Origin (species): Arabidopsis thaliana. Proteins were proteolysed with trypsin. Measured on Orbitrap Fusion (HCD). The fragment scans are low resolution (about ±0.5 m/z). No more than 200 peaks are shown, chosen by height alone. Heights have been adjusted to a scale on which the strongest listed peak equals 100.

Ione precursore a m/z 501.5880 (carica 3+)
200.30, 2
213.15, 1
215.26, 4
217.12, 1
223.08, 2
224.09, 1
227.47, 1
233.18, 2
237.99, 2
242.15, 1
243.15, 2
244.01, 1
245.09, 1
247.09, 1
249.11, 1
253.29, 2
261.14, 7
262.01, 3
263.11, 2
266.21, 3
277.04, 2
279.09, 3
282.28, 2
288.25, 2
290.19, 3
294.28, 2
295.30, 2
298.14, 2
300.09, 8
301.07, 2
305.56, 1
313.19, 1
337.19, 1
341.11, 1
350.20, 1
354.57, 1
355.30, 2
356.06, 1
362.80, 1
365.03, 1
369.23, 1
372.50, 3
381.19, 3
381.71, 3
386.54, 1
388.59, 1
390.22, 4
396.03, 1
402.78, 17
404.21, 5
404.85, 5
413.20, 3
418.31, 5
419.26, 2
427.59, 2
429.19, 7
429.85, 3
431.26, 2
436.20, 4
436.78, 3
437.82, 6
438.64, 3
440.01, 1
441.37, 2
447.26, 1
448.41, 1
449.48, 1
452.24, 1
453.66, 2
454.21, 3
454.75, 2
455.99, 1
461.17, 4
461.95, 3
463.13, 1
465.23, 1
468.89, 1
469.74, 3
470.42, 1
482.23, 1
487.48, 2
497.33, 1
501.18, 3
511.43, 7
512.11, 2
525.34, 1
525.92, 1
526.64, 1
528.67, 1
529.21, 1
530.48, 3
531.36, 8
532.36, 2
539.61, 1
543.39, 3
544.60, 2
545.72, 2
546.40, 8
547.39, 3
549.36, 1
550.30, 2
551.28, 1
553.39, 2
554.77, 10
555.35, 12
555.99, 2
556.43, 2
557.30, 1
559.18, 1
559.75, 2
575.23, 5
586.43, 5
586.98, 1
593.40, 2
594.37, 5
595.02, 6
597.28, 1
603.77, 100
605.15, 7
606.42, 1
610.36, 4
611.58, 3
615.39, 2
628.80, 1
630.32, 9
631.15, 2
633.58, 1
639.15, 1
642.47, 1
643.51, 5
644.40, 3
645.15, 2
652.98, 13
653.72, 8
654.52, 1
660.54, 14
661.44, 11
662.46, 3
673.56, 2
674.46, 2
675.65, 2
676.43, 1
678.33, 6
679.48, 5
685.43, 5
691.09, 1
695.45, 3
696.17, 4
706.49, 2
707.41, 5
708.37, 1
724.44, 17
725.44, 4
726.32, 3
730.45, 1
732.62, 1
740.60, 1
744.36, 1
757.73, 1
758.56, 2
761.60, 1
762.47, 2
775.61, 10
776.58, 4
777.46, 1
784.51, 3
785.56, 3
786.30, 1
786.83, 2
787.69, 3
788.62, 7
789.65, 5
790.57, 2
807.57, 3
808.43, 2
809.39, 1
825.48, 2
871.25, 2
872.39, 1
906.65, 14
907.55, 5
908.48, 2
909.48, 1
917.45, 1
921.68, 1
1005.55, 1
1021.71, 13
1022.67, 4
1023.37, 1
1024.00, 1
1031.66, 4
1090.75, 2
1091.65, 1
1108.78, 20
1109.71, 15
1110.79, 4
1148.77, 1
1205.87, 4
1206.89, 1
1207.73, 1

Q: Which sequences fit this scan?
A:
* VVVPSDMDELKDR	firm, 99%

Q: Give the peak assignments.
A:
603.77  y10²⁺
1108.78  y9
402.78  y10³⁺
1109.71  y9 13C
660.54  y5
906.65  y7
1021.71  y8
652.98  y11²⁺
775.61  y6
554.77  y9²⁺
511.43  y8²⁺
907.55  y7 13C
776.58  y6 13C
1022.67  y8 13C